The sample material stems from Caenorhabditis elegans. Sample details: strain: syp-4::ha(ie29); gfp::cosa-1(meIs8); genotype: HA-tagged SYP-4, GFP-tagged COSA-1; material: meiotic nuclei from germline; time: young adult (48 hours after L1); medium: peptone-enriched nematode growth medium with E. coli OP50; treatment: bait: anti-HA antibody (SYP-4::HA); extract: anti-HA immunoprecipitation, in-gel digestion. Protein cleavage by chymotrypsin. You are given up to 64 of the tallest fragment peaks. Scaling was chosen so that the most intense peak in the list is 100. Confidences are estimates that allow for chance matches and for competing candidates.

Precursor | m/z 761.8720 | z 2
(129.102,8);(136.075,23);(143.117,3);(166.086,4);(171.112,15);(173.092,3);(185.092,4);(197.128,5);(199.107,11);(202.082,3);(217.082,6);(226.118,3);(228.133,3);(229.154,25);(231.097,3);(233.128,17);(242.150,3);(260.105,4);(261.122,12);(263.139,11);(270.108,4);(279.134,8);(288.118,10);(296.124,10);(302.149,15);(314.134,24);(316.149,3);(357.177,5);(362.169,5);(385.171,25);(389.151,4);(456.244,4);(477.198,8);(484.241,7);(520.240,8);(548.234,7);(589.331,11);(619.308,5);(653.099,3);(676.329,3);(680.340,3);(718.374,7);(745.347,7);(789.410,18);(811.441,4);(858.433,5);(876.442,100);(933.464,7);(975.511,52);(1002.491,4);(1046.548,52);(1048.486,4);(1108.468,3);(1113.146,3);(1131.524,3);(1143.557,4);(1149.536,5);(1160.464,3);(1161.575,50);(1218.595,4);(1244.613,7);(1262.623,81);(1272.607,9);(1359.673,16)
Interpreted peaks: 136.075 [Imm-Y], 143.117 [AV-CO internal], 171.112 [AV internal], 173.092 [AT internal], 199.107 [PT internal], 217.082 [TD internal], 231.097 [TE internal], 233.128 [a2], 261.122 [b2], 270.108 [TDA-H2O internal], 288.118 [TDA internal], 296.124 [PTD-H2O internal], 314.134 [PTD internal], 362.169 [b3], 385.171 [PTDA internal], 477.198 [b4], 484.241 [PTDAV internal], 520.240 [a5], 548.234 [b5], 589.331 [y5], 680.340 [y13++], 718.374 [y6], 789.410 [y7], 858.433 [y8-H2O], 876.442 [y8], 975.511 [y9], 1046.548 [y10], 1359.673 [y13]
Proposed sequence: YPTDAVSAERATEL
Match confidence: very strong
Not ruled out: none
Matched intensity: 59%
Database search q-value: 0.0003
From protein: transketolase (tkt-1, O17759)
Position in protein: 445-458
Protein's organism: Caenorhabditis elegans
Observed mass: 1521.729 Da
Residues the ladder does not order: R10-L14